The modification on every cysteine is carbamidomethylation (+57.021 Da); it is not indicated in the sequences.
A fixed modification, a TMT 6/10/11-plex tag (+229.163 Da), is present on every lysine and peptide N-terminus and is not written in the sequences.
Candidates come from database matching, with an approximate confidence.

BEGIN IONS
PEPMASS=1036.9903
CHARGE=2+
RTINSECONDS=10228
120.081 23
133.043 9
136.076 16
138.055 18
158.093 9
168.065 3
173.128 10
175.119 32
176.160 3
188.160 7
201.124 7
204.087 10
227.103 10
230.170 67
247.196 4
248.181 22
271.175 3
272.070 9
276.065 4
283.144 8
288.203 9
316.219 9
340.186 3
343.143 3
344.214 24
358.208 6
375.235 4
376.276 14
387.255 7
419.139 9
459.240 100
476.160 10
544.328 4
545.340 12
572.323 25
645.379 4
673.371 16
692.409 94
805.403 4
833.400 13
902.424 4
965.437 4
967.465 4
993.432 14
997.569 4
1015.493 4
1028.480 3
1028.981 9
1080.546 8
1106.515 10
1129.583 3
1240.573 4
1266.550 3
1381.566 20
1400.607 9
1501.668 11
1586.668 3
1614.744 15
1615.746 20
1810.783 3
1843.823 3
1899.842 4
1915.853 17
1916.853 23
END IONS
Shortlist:
* NDLTCCLCDFGLSLR [high, 99%]
Modifications: only the fixed ones | Monoisotopic mass: 2071.9692 Da | Intensity explained: 72%
What each peak is:
120.081: immonium F
133.043: immonium C(cam)
158.093: y1-NH3
173.128: internal-LS-CO
175.119: y1
201.124: internal-LS
230.170: tag ion
271.175: y2-NH3
276.065: internal-CD
288.203: y2
316.219: a1
344.214: b1
358.208: y3-NH3
375.235: y3
459.240: b2
544.328: a3
545.340: y5
572.323: b3
645.379: a4
673.371: b4
692.409: y6
805.403: a5
833.400: b5
965.437: a6
967.465: y8
993.432: b6
1028.480: precursor-NH3(2+)
1080.546: y9
1106.515: b7
1240.573: y10
1266.550: b8
1381.566: b9
1400.607: y11
1501.668: y12
1614.744: y13
1615.746: y13 13C

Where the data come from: The specimen is from Homo sapiens. Enzyme: trypsin. Recorded with HCD fragmentation (instrument: Q Exactive).